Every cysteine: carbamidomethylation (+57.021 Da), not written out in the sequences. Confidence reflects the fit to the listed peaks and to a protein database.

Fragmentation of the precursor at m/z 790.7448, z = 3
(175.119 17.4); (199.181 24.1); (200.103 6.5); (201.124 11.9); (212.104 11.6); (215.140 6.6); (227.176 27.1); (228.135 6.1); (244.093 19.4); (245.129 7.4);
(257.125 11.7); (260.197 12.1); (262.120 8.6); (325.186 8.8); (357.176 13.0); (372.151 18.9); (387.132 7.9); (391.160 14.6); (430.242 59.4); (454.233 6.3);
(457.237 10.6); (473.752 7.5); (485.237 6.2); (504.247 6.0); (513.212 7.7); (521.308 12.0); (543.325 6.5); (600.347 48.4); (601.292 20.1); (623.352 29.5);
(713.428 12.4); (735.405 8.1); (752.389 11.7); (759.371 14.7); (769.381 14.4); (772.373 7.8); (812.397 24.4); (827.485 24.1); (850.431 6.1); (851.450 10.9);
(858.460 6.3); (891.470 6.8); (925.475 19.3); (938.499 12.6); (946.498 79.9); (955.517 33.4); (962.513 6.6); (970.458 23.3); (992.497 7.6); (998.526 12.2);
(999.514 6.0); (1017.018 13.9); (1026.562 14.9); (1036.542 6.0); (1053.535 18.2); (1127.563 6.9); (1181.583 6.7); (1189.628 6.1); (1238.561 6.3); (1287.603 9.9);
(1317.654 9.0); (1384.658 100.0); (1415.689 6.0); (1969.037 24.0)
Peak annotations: 175.119 (y1), 430.242 (y4), 543.325 (y5), 600.347 (y6), 713.428 (y7), 827.485 (y8), 955.517 (y9), 1026.562 (y10), 1189.628 (y11), 245.129 (b2), 601.292 (b6), 812.397 (b8), 925.475 (b9), 1053.535 (b10), 1181.583 (b11), 1415.689 (b13), 938.499 (y9-NH3), 228.135 (AVG internal), 325.186 (PNI internal), 357.176 (AVGE internal)
Peptide: FPAVGEPNIQQYAQNLGLPASR (confidence 99%)
Calculated monoisotopic mass: 2369.2128 Da
Matched intensity: 35%
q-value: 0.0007
Residues the ladder does not order: F1-P2, A3-E6, P7-N8, P19-S21

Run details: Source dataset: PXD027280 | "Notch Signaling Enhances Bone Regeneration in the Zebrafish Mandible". This one is from Danio rerio. Sample conditions: material: regenerating mandible tissue. The proteins had been digested by trypsin. The experiment used Q Exactive HF as its mass spectrometer. Charge deconvolution was applied to those fragments whose charge was readable.